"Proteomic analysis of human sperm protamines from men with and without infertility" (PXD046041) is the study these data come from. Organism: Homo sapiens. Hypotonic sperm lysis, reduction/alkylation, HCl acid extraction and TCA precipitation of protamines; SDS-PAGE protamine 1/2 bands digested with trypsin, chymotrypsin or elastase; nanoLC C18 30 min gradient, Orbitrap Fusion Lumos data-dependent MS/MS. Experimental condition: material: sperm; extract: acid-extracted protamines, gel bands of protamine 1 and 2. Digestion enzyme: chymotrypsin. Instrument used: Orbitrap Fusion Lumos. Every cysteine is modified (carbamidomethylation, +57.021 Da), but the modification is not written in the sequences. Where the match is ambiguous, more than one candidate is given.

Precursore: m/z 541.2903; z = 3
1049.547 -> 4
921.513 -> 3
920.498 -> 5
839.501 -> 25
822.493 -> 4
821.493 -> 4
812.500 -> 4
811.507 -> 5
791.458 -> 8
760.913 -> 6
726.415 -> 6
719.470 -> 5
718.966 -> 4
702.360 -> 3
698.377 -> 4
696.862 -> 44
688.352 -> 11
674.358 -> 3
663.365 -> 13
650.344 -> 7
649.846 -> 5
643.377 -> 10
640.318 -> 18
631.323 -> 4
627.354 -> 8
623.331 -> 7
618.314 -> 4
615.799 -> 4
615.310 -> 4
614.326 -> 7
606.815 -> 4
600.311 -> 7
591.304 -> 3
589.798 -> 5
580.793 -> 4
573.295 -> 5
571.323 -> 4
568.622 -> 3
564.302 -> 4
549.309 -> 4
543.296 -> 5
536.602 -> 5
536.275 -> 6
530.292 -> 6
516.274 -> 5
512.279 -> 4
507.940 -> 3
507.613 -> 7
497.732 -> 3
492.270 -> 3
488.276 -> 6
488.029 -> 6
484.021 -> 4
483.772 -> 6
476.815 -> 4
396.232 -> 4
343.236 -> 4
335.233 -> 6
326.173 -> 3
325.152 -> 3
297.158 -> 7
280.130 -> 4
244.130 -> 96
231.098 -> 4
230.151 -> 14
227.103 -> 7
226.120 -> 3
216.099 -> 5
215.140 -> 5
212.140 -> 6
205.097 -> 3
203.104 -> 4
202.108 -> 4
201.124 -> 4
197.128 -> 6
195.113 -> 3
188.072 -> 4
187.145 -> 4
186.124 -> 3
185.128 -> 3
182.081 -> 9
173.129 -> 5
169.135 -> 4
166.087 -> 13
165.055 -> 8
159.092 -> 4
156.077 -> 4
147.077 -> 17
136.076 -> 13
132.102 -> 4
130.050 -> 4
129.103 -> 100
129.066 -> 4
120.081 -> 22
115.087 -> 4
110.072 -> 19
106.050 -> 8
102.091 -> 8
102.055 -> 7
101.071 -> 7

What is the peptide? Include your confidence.
1. TKLTEEEKNRLNF	99%

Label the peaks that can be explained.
{"166.087": "y1", "280.130": "y2", "549.309": "y4", "663.365": "y5", "791.458": "y6", "396.232": "y6++", "920.498": "y7", "1049.547": "y8", "589.798": "y9++", "640.318": "y10++", "696.862": "y11++", "760.913": "y12++", "230.151": "b2", "343.236": "b3", "702.360": "b6", "516.274": "y8-H2O++", "580.793": "y9-H2O++", "631.323": "y10-H2O++", "688.352": "y11-NH3++", "212.140": "b2-H2O", "606.815": "b10-NH3++", "102.055": "Imm-E", "120.081": "Imm-F"}

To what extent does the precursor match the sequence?
Taking 541.2897 as the calculated m/z, the error equals +1.2 ppm.